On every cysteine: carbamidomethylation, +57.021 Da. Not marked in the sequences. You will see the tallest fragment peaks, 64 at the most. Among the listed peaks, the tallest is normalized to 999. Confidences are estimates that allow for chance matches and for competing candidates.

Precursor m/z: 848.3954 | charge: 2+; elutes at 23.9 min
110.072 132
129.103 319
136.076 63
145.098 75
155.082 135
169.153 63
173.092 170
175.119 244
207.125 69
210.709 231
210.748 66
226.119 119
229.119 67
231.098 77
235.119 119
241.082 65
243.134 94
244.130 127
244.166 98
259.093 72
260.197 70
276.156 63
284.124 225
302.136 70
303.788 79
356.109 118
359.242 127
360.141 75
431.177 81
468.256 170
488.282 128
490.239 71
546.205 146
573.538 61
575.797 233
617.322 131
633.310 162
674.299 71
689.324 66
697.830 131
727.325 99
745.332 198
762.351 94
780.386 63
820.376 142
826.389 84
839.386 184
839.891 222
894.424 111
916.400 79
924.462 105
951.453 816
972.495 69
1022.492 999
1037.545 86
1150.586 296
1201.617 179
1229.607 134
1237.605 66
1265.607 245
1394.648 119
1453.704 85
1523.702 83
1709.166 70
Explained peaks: {"136.08": "Imm-Y", "145.10": "a(2)", "155.08": "b(2)-H2O", "173.09": "b(2)", "175.12": "y(1)", "231.10": "internal TE", "241.08": "internal EE-H2O", "244.13": "internal DK", "259.09": "internal EE", "284.12": "b(3)-H2O", "302.14": "b(3)", "359.24": "y(3)", "360.14": "internal TEE", "431.18": "b(4)", "488.28": "y(4)", "546.21": "b(5)", "575.80": "y(10)(2+)", "617.32": "y(5)", "633.31": "y(11)(2+)", "674.30": "b(6)", "689.32": "y(12)-NH3(2+)", "697.83": "y(12)(2+)", "727.33": "b(7)-H2O", "745.33": "b(7)", "762.35": "y(13)(2+)", "780.39": "y(6)", "839.39": "parent-H2O(2+)", "839.89": "parent-NH3(2+)", "894.42": "y(7)", "916.40": "b(9)", "951.45": "y(8)", "1022.49": "y(9)", "1150.59": "y(10)", "1265.61": "y(11)", "1394.65": "y(12)", "1523.70": "y(13)"}
Hits: {"ATEEDKAGNYEEALR": "99%"}
PTMs: none
Error: +0.9 ppm
Share of listed intensity explained: 67%
Backbone bonds with an ion: 12 of 14
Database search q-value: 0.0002
Protein match: vesicle-fusing ATPase (LOC116298552, A0A6P8I6G7)
Neutral mass: 1694.776 Da
Residues the ladder does not order: A1-T2, A13-L14

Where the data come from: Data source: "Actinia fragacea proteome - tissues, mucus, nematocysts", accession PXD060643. The sample was taken from Actinia fragacea. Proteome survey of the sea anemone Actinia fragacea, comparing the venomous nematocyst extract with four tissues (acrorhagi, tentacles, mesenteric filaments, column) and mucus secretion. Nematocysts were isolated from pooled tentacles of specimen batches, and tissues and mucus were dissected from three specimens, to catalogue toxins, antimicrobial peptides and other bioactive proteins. The sample: extract: SDT buffer protein extract, trypsin digest. Enzyme: trypsin. Fragmentation: HCD; instrument: Q Exactive HF.